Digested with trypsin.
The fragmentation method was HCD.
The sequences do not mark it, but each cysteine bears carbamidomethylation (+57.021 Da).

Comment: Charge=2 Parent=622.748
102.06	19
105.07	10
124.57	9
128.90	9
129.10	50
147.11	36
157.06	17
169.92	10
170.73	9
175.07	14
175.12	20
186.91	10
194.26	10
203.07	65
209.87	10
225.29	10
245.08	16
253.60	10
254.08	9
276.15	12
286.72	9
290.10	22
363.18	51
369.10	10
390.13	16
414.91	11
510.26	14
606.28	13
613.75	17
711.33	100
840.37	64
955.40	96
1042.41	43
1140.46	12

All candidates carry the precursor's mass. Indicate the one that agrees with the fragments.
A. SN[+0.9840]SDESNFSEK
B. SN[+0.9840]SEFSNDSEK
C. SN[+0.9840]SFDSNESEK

A, SN[+0.9840]SDESNFSEK.

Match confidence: very high
Ion assignments:
mz,ion
102.06,E immonium
129.10,y1-H2O
147.11,y1
175.07,a2
203.07,b2
245.08,internal-DE
276.15,y2
290.10,b3
363.18,y3
510.26,y4
606.28,y5-H2O
613.75,precursor-H2O²⁺
711.33,y6
840.37,y7
955.40,y8